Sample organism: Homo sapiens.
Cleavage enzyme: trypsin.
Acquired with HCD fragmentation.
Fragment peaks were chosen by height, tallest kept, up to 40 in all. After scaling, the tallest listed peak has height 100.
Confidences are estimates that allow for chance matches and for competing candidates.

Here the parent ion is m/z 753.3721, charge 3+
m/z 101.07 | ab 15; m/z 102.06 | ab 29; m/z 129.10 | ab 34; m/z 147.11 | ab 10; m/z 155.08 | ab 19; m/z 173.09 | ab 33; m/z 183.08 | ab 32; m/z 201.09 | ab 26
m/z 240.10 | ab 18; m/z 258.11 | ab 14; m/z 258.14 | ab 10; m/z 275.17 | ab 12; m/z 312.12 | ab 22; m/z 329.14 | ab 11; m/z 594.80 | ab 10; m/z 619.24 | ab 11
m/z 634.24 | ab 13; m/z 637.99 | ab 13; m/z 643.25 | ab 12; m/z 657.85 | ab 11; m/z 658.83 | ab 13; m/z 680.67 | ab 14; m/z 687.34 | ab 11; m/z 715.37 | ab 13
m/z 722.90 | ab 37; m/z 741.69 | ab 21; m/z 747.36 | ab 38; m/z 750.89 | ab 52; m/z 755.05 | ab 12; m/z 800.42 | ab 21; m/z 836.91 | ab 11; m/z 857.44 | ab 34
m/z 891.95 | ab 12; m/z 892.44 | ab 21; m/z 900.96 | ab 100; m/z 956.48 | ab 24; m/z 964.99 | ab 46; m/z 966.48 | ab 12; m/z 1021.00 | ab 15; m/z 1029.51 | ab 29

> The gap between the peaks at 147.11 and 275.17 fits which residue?
Observed difference: 128.06. Matching residue: glutamine (Q). Residue mass: 128.06.

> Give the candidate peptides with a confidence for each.
EAEQSNVALQREEDRVEQK (confident, 99%)

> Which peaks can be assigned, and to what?
101.07 = Q immonium, 102.06 = a1, 129.10 = y1-H2O, 147.11 = y1, 173.09 = a2, 183.08 = b2-H2O, 201.09 = b2, 240.10 = internal EQ-H2O, 258.11 = internal EQ, 258.14 = y2-NH3, 275.17 = y2, 312.12 = b3-H2O, 329.14 = internal AEQ, 594.80 = y9(2+), 658.83 = y10(2+), 715.37 = y11(2+), 747.36 = precursor-H2O(3+), 750.89 = y12(2+), 800.42 = y13(2+), 857.44 = y14(2+), 892.44 = y15-NH3(2+), 900.96 = y15(2+), 956.48 = y16-NH3(2+), 964.99 = y16(2+), 1021.00 = y17-NH3(2+), 1029.51 = y17(2+)

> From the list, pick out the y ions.
y1, y2, y9, y10, y11, y12, y13, y14, y15, y16 and y17.

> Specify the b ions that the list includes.
b2.

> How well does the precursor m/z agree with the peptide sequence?
Theory gives m/z 753.3718; the error is then +0.4 ppm.

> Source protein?
Tuftelin (TUFT1, Q9NNX1), residues 207 to 225.